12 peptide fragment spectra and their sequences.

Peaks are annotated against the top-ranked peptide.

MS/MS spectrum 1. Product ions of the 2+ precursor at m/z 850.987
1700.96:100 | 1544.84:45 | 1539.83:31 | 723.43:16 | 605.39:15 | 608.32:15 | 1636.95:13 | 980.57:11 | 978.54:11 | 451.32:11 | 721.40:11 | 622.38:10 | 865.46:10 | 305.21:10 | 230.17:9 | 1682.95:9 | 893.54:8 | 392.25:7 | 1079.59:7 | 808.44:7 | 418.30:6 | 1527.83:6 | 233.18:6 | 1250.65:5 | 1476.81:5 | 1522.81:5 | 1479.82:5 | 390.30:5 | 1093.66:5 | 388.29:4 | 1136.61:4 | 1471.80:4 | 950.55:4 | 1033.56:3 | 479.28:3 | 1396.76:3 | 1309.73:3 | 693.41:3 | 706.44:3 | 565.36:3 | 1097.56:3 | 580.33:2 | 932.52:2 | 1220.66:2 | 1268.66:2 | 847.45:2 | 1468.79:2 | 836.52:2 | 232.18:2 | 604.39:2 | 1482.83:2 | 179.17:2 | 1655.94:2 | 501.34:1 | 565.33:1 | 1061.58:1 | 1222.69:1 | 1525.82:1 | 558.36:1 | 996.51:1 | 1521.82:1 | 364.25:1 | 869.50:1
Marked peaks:
451.32 y1 +K[TMTpro]
565.36 y2 +N
622.38 y3 +G
723.43 y4 +T
836.52 y5 +I
893.54 y6 +G
980.57 y7 +S
1093.66 y8 +I
1222.69 y9 +E
1309.73 y10 +S
392.25 b1 +[TMTpro]-S
479.28 b2 +S
608.32 b3 +E
721.40 b4 +I
808.44 b5 +S
865.46 b6 +G
978.54 b7 +I
1079.59 b8 +T
1136.61 b9 +G
1250.65 b10 +N
847.45 b6-18
1061.58 b8-18
364.25 a1
580.33 a3
693.41 a4
950.55 a7
1700.96 parent
305.21 tag ion
Putative peptide: [TMTpro]-SSEISGITGNK[TMTpro]
How sure: very high

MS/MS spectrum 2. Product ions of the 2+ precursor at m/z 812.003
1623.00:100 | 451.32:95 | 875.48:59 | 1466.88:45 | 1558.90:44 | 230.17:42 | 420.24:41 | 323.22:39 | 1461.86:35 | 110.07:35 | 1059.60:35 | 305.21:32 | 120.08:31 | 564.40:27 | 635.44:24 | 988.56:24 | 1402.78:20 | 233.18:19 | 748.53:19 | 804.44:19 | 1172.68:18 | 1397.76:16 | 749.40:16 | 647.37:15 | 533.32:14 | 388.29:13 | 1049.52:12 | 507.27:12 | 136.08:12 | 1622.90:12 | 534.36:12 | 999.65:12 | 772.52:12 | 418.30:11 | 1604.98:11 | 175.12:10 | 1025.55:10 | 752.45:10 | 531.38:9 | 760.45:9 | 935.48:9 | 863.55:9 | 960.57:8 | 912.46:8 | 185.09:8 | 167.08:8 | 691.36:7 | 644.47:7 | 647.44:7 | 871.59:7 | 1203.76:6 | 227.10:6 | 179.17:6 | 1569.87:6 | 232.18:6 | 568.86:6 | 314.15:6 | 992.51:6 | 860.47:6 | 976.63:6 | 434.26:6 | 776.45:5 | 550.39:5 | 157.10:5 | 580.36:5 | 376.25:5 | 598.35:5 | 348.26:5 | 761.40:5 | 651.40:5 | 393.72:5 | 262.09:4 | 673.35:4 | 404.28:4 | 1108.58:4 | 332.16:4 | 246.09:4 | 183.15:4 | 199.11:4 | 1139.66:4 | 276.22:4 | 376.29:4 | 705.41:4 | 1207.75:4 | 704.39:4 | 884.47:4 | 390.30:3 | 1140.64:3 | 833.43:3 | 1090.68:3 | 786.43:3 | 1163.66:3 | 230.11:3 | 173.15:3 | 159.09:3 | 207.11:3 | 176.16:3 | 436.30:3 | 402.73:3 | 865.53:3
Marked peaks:
451.32 y1 +K[TMTpro]
564.40 y2 +I
635.44 y3 +A
748.53 y4 +I
863.55 y5 +D
976.63 y6 +L
1090.68 y7 +N
1203.76 y8 +L
420.24 b1 +[TMTpro]-D
533.32 b2 +L
647.37 b3 +N
760.45 b4 +L
875.48 b5 +D
988.56 b6 +I
1059.60 b7 +A
1172.68 b8 +I
960.57 a6
1623.00 parent
305.21 tag ion
Putative peptide: [TMTpro]-DLNLDIAIK[TMTpro]
How sure: very high

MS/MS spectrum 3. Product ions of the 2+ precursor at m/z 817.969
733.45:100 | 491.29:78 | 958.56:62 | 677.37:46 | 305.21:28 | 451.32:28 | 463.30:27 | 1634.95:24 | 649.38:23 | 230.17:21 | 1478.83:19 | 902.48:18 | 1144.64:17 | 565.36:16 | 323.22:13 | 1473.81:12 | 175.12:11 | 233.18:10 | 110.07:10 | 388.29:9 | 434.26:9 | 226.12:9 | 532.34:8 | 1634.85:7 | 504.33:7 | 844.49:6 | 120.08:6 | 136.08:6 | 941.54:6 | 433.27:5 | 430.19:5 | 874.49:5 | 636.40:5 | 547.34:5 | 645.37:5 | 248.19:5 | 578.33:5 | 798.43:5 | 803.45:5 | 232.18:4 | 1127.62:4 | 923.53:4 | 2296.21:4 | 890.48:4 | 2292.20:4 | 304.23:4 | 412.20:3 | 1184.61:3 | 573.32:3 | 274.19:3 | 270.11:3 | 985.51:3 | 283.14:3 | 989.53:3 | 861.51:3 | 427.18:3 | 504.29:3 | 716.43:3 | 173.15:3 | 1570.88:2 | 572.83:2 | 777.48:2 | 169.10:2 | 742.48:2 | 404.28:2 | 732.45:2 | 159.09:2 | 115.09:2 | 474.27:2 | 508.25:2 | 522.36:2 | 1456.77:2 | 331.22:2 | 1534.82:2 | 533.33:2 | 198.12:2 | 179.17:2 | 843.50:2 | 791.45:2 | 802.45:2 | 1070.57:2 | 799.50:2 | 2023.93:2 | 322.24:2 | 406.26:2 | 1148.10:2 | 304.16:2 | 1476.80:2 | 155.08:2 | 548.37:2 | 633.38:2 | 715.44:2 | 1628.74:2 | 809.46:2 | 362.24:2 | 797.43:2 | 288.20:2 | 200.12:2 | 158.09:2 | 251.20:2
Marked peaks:
451.32 y1 +K[TMTpro]
565.36 y2 +N
636.40 y3 +A
733.45 y4 +P
861.51 y5 +Q
958.56 y6 +P
1144.64 y7 +W
572.83 y7^2+
491.29 b1 +[TMTpro]-W
677.37 b2 +W
902.48 b4 +PQ
1070.57 b6 +PA
1184.61 b7 +N
715.44 y4-18
716.43 y4-17
844.49 y5-17
941.54 y6-17
1127.62 y7-17
463.30 a1
649.38 a2
874.49 a4
809.46 parent-17^2+
169.10 int(PA)
198.12 int(PQ-28)
226.12 int(PQ)
283.14 int(PAN)
412.20 int(WPQ)
508.25 int(PQPAN)
159.09 imm W
305.21 tag ion
Putative peptide: [TMTpro]-WWPQPANK[TMTpro]
How sure: very high

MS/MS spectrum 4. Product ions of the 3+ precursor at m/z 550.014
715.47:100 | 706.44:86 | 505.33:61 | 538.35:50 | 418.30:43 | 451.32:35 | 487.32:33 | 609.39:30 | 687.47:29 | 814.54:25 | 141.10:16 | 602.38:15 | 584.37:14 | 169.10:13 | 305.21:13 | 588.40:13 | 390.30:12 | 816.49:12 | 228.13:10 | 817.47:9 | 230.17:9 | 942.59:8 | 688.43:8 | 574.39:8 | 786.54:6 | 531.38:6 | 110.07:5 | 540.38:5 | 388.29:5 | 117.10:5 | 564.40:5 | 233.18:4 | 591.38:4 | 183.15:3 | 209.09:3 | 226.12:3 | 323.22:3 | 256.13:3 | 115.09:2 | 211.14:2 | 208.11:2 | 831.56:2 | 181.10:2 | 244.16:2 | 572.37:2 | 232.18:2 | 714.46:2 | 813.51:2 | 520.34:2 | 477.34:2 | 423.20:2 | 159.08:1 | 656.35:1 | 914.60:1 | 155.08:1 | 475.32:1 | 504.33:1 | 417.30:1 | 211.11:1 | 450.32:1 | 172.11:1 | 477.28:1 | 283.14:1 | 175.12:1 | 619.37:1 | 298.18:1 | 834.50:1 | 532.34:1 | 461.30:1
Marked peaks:
451.32 y1 +K[TMTpro]
538.35 y2 +S
609.39 y3 +A
706.44 y4 +P
834.50 y5 +Q
418.30 b1 +[TMTpro]-I
505.33 b2 +S
602.38 b3 +P
715.47 b4 +I
814.54 b5 +V
942.59 b6 +Q
520.34 y2-18
591.38 y3-18
688.43 y4-18
816.49 y5-18
817.47 y5-17
487.32 b2-18
584.37 b3-18
390.30 a1
477.34 a2
574.39 a3
687.47 a4
786.54 a5
914.60 a6
141.10 int(PA-28)
159.08 int(AS)
169.10 int(PA)
183.15 int(PI-28)
211.14 int(PI)
226.12 int(QP)
228.13 int(VQ)
256.13 int(PAS)
298.18 int(SPI)
305.21 tag ion
Putative peptide: [TMTpro]-ISPIVQPASK[TMTpro]
How sure: very high

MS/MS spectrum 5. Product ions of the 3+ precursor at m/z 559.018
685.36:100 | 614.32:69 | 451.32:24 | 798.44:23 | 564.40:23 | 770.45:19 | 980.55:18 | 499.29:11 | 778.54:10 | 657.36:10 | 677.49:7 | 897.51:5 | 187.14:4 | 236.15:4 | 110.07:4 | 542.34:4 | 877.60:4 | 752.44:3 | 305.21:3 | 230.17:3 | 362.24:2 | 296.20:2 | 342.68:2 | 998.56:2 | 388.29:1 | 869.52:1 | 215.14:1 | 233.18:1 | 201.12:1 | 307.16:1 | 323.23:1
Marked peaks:
451.32 y1 +K[TMTpro]
564.40 y2 +L
677.49 y3 +L
778.54 y4 +T
877.60 y5 +V
362.24 b1 +[TMTpro]-G
499.29 b2 +H
614.32 b3 +D
685.36 b4 +A
798.44 b5 +I
897.51 b6 +V
998.56 b7 +T
980.55 b7-18
657.36 a4
770.45 a5
869.52 a6
187.14 int(TL-28)
201.12 int(VT)
215.14 int(TL)
110.07 imm H
305.21 tag ion
Putative peptide: [TMTpro]-GHDAIVTLLK[TMTpro]
How sure: very high

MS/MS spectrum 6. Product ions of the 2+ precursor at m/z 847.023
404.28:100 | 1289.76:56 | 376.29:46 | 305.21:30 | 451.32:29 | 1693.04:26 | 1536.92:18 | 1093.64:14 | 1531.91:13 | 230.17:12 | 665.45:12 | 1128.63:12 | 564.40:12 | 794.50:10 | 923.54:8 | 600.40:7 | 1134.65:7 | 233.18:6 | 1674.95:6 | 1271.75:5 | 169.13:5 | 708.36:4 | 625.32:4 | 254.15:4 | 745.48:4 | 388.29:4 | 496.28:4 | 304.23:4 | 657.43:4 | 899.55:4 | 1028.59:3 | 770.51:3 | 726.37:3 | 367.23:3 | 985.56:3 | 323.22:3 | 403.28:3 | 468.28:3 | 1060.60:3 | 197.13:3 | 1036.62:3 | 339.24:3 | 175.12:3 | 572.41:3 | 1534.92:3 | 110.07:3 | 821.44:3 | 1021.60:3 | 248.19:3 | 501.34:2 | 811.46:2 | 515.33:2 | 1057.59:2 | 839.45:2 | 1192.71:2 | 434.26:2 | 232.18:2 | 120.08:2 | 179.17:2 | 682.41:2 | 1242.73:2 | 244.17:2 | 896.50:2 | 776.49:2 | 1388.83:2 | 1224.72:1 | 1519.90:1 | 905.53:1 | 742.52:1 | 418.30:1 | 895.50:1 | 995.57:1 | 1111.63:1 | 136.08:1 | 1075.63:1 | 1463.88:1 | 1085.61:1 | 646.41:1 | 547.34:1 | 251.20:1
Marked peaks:
451.32 y1 +K[TMTpro]
564.40 y2 +L
665.45 y3 +T
794.50 y4 +E
923.54 y5 +E
1036.62 y6 +L
1093.64 y7 +G
1192.71 y8 +V
1289.76 y9 +P
404.28 b1 +[TMTpro]-V
501.34 b2 +P
600.40 b3 +V
657.43 b4 +G
770.51 b5 +L
899.55 b6 +E
1028.59 b7 +E
1242.73 b9 +TL
776.49 y4-18
905.53 y5-18
1075.63 y7-18
1271.75 y9-18
1111.63 b8-18
1224.72 b9-18
376.29 a1
572.41 a3
742.52 a5
1693.04 parent
169.13 int(PV-28)
197.13 int(PV)
254.15 int(PVG)
367.23 int(PVGL)
496.28 int(PVGLE)
625.32 int(PVGLEE)
305.21 tag ion
Putative peptide: [TMTpro]-VPVGLEETLK[TMTpro]
How sure: very high

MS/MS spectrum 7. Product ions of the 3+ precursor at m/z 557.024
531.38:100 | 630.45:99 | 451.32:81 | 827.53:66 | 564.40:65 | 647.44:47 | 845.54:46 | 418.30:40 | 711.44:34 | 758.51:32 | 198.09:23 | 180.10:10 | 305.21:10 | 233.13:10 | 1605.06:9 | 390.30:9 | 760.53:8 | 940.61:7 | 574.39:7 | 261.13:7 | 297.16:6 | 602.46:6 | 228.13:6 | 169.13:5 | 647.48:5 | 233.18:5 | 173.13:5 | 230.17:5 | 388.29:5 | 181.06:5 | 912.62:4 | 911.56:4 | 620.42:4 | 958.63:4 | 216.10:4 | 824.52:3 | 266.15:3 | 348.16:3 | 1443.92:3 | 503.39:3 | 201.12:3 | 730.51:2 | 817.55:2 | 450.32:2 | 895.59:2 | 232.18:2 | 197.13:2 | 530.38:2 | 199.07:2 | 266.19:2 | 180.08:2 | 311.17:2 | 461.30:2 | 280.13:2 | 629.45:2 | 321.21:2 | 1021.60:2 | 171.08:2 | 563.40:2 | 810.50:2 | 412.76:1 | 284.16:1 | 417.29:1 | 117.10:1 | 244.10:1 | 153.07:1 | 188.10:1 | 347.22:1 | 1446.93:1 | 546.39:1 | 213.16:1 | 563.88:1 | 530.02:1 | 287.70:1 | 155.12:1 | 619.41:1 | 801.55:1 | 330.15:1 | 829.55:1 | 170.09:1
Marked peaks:
451.32 y1 +K[TMTpro]
564.40 y2 +L
711.44 y3 +M[Oxidation]
824.52 y4 +L
412.76 y4^2+
911.56 y5 +S
418.30 b1 +[TMTpro]-I
531.38 b2 +L
630.45 b3 +V
758.51 b4 +Q
845.54 b5 +S
958.63 b6 +L
546.39 y2-18
647.44 y3-64
760.53 y4-64
1021.60 y6-18
827.53 b5-18
940.61 b6-18
390.30 a1
503.39 a2
602.46 a3
730.51 a4
817.55 a5
173.13 int(SL-28)
188.10 int(QS-28)
198.09 int(QS-18)
201.12 int(SL)
213.16 int(LV)
216.10 int(QS)
228.13 int(VQ)
233.13 int(LM[Oxidation]-28)
261.13 int(LM[Oxidation])
330.15 int(SLM[Oxidation]-18)
348.16 int(SLM[Oxidation])
305.21 tag ion
Putative peptide: [TMTpro]-ILVQSLM[Oxidation]LK[TMTpro]
How sure: very high

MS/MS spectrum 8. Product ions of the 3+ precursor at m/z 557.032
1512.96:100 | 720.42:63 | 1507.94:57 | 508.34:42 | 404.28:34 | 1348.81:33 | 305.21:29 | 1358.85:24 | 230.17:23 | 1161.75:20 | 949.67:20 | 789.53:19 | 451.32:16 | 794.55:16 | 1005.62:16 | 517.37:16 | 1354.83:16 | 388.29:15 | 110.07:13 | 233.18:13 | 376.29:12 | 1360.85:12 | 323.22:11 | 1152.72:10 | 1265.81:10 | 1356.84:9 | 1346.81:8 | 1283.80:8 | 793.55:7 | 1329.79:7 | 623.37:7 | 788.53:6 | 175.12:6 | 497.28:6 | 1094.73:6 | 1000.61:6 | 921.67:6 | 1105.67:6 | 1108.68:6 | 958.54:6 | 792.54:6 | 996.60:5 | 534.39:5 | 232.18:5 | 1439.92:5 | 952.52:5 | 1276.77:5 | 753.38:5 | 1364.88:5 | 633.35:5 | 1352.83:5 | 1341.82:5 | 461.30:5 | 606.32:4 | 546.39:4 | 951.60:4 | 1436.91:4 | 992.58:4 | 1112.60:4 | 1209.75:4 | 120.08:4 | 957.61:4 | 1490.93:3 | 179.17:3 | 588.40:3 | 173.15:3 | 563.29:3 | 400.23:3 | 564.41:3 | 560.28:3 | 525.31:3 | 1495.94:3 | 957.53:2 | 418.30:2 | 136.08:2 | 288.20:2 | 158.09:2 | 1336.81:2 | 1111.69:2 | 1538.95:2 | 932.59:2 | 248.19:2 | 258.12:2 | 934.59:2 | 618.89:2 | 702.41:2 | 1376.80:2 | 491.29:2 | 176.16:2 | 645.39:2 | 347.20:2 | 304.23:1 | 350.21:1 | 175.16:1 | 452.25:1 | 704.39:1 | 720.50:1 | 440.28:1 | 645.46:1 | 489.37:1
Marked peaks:
451.32 y1 +K[TMTpro]
508.34 y2 +G
623.37 y3 +D
720.42 y4 +P
1152.72 y5 +K[TMTpro]
1265.81 y6 +L
404.28 b1 +[TMTpro]-V
517.37 b2 +L
949.67 b3 +K[TMTpro]
1161.75 b5 +PD
702.41 y4-18
376.29 a1
489.37 a2
921.67 a3
645.39 int(K[TMTpro]PD)
305.21 tag ion
Putative peptide: [TMTpro]-VLK[TMTpro]PDGK[TMTpro]
How sure: very high

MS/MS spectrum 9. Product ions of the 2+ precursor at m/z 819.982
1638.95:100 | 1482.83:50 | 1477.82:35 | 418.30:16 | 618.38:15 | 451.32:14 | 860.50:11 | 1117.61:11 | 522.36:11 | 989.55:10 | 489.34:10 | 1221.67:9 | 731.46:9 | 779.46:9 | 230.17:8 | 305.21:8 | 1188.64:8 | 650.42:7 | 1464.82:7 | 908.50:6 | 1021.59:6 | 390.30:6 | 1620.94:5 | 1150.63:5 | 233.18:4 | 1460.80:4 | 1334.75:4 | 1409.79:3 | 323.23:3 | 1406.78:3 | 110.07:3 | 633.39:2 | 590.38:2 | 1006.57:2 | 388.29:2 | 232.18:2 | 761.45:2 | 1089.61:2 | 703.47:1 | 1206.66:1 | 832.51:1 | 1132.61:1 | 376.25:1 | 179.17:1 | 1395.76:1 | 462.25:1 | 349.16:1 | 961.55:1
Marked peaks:
451.32 y1 +K[TMTpro]
522.36 y2 +A
650.42 y3 +Q
779.46 y4 +E
908.50 y5 +E
1021.59 y6 +L
1150.63 y7 +E
1221.67 y8 +A
418.30 b1 +[TMTpro]-L
489.34 b2 +A
618.38 b3 +E
731.46 b4 +L
860.50 b5 +E
989.55 b6 +E
1117.61 b7 +Q
1188.64 b8 +A
633.39 y3-17
761.45 y4-18
1132.61 y7-18
390.30 a1
590.38 a3
703.47 a4
832.51 a5
961.55 a6
1089.61 a7
1638.95 parent
305.21 tag ion
Putative peptide: [TMTpro]-LAELEEQAK[TMTpro]
How sure: very high

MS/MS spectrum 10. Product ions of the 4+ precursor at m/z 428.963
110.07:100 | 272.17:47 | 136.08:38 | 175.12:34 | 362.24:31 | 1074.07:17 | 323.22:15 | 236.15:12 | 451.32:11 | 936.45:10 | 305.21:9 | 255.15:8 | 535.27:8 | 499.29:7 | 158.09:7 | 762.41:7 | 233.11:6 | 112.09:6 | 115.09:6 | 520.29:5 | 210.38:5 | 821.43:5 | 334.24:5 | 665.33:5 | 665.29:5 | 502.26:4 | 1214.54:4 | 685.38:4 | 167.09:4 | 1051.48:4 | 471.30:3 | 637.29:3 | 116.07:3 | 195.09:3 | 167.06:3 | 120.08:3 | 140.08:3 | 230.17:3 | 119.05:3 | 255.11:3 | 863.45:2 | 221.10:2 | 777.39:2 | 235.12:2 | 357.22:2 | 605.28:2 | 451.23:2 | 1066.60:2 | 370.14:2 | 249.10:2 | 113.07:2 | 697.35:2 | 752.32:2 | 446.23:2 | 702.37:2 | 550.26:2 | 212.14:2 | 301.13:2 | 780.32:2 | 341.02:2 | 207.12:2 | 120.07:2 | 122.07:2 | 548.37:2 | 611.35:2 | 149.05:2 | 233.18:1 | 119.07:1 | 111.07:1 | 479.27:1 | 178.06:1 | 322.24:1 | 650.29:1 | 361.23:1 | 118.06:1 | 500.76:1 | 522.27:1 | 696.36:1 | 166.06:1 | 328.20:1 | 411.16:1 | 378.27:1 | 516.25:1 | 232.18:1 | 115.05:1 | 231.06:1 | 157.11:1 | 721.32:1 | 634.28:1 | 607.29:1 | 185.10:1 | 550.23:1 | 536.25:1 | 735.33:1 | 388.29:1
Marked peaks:
175.12 y1 +R
272.17 y2 +P
502.26 y4 +TE
665.33 y5 +Y
821.43 y6 +R
936.45 y7 +D
1051.48 y8 +D
1214.54 y9 +Y
362.24 b1 +[TMTpro]-G
499.29 b2 +H
777.39 b4 +YD
157.11 y1-18
158.09 y1-17
255.15 y2-17
516.25 b6-17^2+
334.24 a1
471.30 a2
231.06 int(DD)
301.13 int(HY)
536.25 int(DRYT)
550.23 int(YDDR)
550.26 int(RYTE)
110.07 imm H
112.09 imm R-17
136.08 imm Y
305.21 tag ion
Putative peptide: [TMTpro]-GHYDDRYTEPR
How sure: very high

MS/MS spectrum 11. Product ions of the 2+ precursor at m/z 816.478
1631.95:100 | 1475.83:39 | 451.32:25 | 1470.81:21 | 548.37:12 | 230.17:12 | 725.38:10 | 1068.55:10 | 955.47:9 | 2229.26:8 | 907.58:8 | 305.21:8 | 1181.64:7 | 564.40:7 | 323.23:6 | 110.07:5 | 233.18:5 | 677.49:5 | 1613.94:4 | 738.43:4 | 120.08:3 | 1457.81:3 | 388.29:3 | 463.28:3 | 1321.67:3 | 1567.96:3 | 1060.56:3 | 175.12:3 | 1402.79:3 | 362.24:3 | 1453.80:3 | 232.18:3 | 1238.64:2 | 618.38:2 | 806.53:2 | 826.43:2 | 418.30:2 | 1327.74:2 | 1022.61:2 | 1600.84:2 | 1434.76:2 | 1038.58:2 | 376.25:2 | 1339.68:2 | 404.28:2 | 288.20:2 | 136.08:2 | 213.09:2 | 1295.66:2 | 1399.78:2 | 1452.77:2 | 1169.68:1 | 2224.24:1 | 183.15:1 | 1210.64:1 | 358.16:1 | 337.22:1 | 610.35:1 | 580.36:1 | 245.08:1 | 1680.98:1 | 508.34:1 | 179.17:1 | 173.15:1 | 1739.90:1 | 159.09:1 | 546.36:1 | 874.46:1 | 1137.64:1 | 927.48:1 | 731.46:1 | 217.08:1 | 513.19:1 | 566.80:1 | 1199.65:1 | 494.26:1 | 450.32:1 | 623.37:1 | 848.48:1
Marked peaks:
451.32 y1 +K[TMTpro]
564.40 y2 +L
677.49 y3 +L
806.53 y4 +E
907.58 y5 +T
1022.61 y6 +D
1169.68 y7 +F
362.24 b1 +[TMTpro]-G
463.28 b2 +T
610.35 b3 +F
725.38 b4 +D
826.43 b5 +T
955.47 b6 +E
1068.55 b7 +L
1181.64 b8 +L
927.48 a6
1631.95 parent
120.08 imm F
305.21 tag ion
Putative peptide: [TMTpro]-GTFDTELLK[TMTpro]
How sure: very high

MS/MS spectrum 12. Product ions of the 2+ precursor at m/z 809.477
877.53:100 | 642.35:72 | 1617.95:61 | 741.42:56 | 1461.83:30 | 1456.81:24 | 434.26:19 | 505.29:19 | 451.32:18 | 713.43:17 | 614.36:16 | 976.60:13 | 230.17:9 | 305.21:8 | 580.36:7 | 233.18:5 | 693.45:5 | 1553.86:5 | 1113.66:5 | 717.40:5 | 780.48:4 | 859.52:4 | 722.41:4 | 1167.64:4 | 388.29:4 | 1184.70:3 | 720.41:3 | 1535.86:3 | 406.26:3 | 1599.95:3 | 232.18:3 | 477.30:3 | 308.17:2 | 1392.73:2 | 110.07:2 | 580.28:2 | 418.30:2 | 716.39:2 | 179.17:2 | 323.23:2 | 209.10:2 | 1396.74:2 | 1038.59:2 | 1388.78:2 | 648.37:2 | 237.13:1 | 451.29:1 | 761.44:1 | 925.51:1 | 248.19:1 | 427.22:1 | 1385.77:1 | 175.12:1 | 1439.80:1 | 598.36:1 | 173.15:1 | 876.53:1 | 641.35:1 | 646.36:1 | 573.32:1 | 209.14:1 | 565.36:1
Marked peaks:
451.32 y1 +K[TMTpro]
580.36 y2 +E
693.45 y3 +L
780.48 y4 +S
877.53 y5 +P
976.60 y6 +V
1113.66 y7 +H
1184.70 y8 +A
434.26 b1 +[TMTpro]-E
505.29 b2 +A
642.35 b3 +H
741.42 b4 +V
925.51 b6 +PS
1038.59 b7 +L
1167.64 b8 +E
859.52 y5-18
406.26 a1
477.30 a2
614.36 a3
713.43 a4
1617.95 parent
209.10 int(AH)
209.14 int(HV-28)
237.13 int(HV)
308.17 int(AHV)
427.22 int(PSLE)
110.07 imm H
305.21 tag ion
Putative peptide: [TMTpro]-EAHVPSLEK[TMTpro]
How sure: very high

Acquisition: Source organism: Python bivittatus. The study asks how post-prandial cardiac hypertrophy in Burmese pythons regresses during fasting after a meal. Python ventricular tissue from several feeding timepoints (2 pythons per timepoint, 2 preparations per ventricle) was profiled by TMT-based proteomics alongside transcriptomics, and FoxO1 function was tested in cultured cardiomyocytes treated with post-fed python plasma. Peptides were generated by digestion with trypsin. Recorded on Q Exactive HF-X. The peak lists were processed by MaxQuant, which moves fragments of known charge to their 1+ m/z.